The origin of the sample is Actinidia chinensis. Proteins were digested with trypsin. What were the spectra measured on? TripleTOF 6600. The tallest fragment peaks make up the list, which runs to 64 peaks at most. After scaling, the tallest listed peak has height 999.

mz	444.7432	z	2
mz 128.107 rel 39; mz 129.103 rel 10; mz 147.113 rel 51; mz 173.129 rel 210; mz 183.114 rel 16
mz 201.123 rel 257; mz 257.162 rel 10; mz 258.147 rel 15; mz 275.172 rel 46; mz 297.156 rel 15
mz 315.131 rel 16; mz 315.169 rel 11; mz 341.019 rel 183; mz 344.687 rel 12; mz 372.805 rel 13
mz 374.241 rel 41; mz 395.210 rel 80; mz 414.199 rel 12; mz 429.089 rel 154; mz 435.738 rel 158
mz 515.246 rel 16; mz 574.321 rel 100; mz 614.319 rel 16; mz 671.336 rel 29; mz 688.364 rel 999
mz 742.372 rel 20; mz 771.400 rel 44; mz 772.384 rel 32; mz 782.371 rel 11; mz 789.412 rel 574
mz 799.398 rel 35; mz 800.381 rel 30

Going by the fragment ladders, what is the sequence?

Since the precursor at m/z 444.7432 has charge 2+, its neutral mass is 887.472 Da.

Starting from water plus a proton (19.018), the y series reads from the C-terminus:
y1 147.113: +128.095 = K
y2 275.172: +128.059 = Q
y3 374.241: +99.069 = V
y5 574.321: +200.080 = a mass that would fit A + E
y6 688.364: +114.043 = N
y7 789.412: +101.048 = T
End of the y ladder to MH+: 99.07 = V

b ions, from the N-terminus, starting at a proton (1.007):
b2 201.123: +200.116 = a mass that would fit L/I + S, or T + V
b3 315.169: +114.046 = N
b5 515.246: +200.077 = a mass that would fit A + E
b6 614.319: +99.073 = V
b7 742.372: +128.053 = Q
Spacing between the final b ion and MH+ minus water: 128.10 = K

Sequence with mass gaps: VTN<200.077>VQK.

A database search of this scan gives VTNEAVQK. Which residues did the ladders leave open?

- EA: calculated 200.080, observed 200.077
The peptide's calculated mass is 887.471 Da.

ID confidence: 99%
Fragment ions:
y1-18	129.10
y1	147.11
a2	173.13
b2-18	183.11
b2	201.12
y2-18	257.16
y2-17	258.15
y2	275.17
b3-18	297.16
internal-NEA	315.13
b3	315.17
y6^2	344.69
y3	374.24
y7^2	395.21
internal-NEAV	414.20
parent-18^2	435.74
b5	515.25
y5	574.32
b6	614.32
y6-17	671.34
y6	688.36
b7	742.37
y7-18	771.40
y7-17	772.38
y7	789.41